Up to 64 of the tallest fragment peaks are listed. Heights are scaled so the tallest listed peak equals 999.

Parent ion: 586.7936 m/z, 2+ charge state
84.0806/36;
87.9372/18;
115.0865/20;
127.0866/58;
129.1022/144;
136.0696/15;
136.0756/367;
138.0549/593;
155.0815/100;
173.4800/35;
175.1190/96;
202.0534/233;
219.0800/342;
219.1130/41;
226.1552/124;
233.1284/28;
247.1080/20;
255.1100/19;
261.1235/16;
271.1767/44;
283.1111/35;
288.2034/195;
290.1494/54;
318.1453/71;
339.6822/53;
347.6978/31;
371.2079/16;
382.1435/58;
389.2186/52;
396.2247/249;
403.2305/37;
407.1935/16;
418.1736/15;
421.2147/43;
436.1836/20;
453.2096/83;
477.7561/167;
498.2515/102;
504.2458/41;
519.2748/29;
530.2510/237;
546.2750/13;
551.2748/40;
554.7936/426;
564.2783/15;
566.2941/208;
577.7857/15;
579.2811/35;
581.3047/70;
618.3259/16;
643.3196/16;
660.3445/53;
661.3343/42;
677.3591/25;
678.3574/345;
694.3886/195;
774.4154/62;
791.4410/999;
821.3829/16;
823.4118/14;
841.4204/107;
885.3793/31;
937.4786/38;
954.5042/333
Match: AM[Oxidation]YPKYDRI
Est. probability: 99%
Also possible: none close
PTMs: oxidation on M2
From protein: DNA replication licensing factor MCM2 (MCM2, P49736)
Organism: Homo sapiens
Residues the ladder does not order: R8-I9
Fragment ions: {"y2+": 288.2034, "y3+": 403.2305, "y4+": 566.2941, "y5+": 694.3886, "y5++": 347.6978, "y6+": 791.4410, "y6++": 396.2247, "y7+": 954.5042, "y7++": 477.7561, "y8++": 551.2748, "b2+": 219.0800, "b3+": 382.1435, "b7+": 885.3793, "y2-NH3+": 271.1767, "y5-NH3+": 677.3591, "y6-NH3+": 774.4154, "y7-NH3+": 937.4786, "y8-CH4SO++": 519.2748, "b2-CH4SO+": 155.0815, "b3-CH4SO+": 318.1453, "b7-CH4SO+": 821.3829, "p-CH4SO++": 554.7936, "p-H2O++": 577.7857, "int. PK": 226.1552, "int. YP-CO": 233.1284, "int. YP": 261.1235, "int. YPK": 389.2186, "int. KYD": 407.1935, "int. PKYD": 504.2458, "int. PKYDR": 660.3445, "imm K-NH3": 84.0806, "imm Y": 136.0756}

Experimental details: Species: Homo sapiens. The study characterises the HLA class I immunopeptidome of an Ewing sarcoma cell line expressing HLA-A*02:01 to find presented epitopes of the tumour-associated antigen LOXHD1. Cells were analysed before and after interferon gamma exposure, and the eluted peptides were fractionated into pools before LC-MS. Sample conditions: run type: fraction series; strain: SK-N-MC expressing HLA-A*02:01; material: cells; health: Ewing sarcoma; treatment: interferon gamma; dose: 100 IU/mL; time: 24 h; extract: HLA class I peptides (bb7.2 immunoprecipitation); fraction: 7. These peptides were analyzed without prior protease digestion. MS instrument: Orbitrap Fusion | fragmentation: HCD.